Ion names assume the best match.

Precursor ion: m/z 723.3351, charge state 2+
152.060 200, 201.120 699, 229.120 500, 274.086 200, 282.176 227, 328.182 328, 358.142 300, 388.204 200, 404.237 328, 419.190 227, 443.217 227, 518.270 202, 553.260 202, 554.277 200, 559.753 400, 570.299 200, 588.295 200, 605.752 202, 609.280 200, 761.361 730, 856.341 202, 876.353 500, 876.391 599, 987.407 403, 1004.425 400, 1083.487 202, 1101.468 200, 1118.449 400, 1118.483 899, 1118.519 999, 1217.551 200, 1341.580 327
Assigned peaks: y(3) = 404.237, y(4) = 518.270, y(7) = 761.361, y(8) = 876.391, y(9) = 1004.425, y(10) = 1118.483, y(10)²⁺ = 559.753, y(11) = 1217.551, y(11)²⁺ = 609.280, b(2) = 229.120, b(3) = 328.182, b(5) = 570.299, y(9)-NH3 = 987.407, y(10)-NH3 = 1101.468, b(5)-NH3 = 553.260, a(2) = 201.120
Best candidate: DLVNQDGGENWAK
Conf.: 0.99
Other possibilities: none found
Molecular formula: C61H92N18O23 | Calculated monoisotopic mass: 1444.6583 Da | Matched intensity: 57% | Bond coverage: 7 of 12 | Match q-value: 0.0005 | Protein's organism: Escherichia coli | Precursor neutral mass: 1444.656 Da | Residues whose order the peaks leave open: D1-L2, G7-E9, W11-K13

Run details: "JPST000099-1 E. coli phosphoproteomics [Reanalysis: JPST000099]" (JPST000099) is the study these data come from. This sample is of Escherichia coli origin. Conditions of this sample: extract: phosphopeptide enrichment. Proteolytic enzyme: trypsin. Recorded on TripleTOF 5600.